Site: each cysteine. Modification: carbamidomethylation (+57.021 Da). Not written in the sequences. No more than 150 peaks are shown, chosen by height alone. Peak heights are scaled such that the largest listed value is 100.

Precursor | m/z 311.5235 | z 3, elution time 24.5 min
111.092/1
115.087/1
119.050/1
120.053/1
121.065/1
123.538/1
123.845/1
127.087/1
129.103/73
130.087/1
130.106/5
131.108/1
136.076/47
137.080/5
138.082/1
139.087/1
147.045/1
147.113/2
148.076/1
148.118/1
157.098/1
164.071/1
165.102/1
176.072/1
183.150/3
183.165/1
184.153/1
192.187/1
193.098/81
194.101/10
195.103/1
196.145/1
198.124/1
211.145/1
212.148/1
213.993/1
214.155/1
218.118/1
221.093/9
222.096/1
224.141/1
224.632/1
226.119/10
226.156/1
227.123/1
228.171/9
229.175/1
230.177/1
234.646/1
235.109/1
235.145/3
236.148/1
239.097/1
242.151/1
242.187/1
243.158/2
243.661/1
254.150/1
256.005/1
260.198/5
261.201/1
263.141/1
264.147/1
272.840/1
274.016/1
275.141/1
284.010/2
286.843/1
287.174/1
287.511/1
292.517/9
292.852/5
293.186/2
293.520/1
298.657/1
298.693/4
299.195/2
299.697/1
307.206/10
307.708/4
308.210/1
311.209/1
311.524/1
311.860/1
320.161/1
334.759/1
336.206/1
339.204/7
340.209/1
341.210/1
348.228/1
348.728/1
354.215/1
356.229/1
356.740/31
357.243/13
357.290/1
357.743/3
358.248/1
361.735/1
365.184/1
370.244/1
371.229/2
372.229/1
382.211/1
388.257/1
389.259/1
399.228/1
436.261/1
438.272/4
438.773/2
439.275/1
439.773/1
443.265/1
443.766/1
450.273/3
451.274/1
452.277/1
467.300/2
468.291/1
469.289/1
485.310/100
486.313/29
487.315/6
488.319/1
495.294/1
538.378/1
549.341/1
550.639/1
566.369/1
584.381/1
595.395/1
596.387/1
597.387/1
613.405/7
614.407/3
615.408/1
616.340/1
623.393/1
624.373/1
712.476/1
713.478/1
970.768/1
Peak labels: y1-H2O (129.10), y1-NH3 (130.09), y1-H2O isotope (130.11), immonium Y (136.08), immonium Y isotope (137.08), immonium Y 2nd isotope (138.08), y1 (147.11), y1 isotope (148.12), a2 (193.10), a2 isotope (194.10), a2 2nd isotope (195.10), internal PQ-CO (198.12), internal QI-CO (214.16), b2 (221.09), b2 isotope (222.10), b4++ (224.63), internal PQ (226.12), internal KP (226.16), internal PQ isotope (227.12), internal VK (228.17), internal VK isotope (229.18), internal VK 2nd isotope (230.18), y4-NH3++ (234.65), internal YV-CO (235.15), internal YV-CO isotope (236.15), internal QI (242.15), y2-H2O (242.19), y4++ (243.16), y4++ isotope (243.66), y2 (260.20), y2 isotope (261.20), internal YV (263.14), internal YV isotope (264.15), y7+++ (292.52), y7+++ isotope (292.85), y7+++ 2nd isotope (293.19), y7+++ 3rd isotope (293.52), y5-NH3++ (298.69), y5-NH3++ isotope (299.20), y5-NH3++ 2nd isotope (299.70), y5++ (307.21), y5++ isotope (307.71), y5++ 2nd isotope (308.21), precursor+++ (311.52), precursor+++ isotope (311.86), b3 (320.16), internal PQI (339.20), internal PQI isotope (340.21), internal PQI 2nd isotope (341.21), y6-NH3++ (348.23), y6-NH3++ isotope (348.73), internal KPQ (354.22), y6++ (356.74), y6++ isotope (357.24), y6++ 2nd isotope (357.74), y6++ 3rd isotope (358.25), y3-H2O (370.24), y3-NH3 (371.23), y3-NH3 isotope (372.23), y3 (388.26), y3 isotope (389.26), y7++ (438.27), y7++ isotope (438.77), y7++ 2nd isotope (439.28), y7++ 3rd isotope (439.77), y4-H2O (467.30), y4 (485.31), y4 isotope (486.31), y4 2nd isotope (487.32), y4 3rd isotope (488.32), y5 (613.41), y5 isotope (614.41), y5 2nd isotope (615.41), y6 (712.48), y6 isotope (713.48)
Putative IDs:
1. GYVKPQIK [very high]
PTMs: none
Theoretical neutral mass: 931.5491 Da
Mass error: -0.5 ppm
Matched intensity: 96%
Precursor neutral mass: 931.549 Da
Residues whose order the peaks leave open: none

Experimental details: Species sampled: Homo sapiens. Acquired with HCD fragmentation.